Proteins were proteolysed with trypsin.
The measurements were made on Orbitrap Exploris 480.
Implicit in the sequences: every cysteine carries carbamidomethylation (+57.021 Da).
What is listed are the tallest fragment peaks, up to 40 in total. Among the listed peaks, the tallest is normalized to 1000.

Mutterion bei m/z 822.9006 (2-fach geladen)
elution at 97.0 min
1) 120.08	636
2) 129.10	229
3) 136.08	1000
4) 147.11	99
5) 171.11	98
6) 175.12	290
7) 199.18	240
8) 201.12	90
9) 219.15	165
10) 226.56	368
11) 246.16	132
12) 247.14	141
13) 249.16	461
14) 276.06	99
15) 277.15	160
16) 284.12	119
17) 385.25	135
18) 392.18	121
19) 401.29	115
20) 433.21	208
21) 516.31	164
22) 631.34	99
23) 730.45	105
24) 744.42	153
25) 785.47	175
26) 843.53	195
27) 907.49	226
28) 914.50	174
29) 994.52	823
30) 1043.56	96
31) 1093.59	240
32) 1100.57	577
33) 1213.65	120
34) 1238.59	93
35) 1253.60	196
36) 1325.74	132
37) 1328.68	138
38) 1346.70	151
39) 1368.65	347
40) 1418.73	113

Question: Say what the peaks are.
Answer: [(175.12, "y1 +R"), (401.29, "y3 +IL"), (516.31, "y4 +D"), (631.34, "y5 +D"), (744.42, "y6 +I"), (907.49, "y7 +Y"), (994.52, "y8 +S"), (1093.59, "y9 +V"), (1368.65, "y11 +DC"), (277.15, "b2 +YL"), (392.18, "b3 +D"), (249.16, "a2"), (276.06, "DC internal"), (136.08, "immonium Y")]

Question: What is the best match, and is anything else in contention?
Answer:
#1 YLDCVSYIDDILR (almost certain, 99%)
Likely also present: LGFDIGEEGPVFPLR/2 at m/z 823.43, with b2 171.11, y3 385.25, b4 433.21, y7 785.47, y8 914.50, y10 1100.57, y11 1213.65, y12 1328.68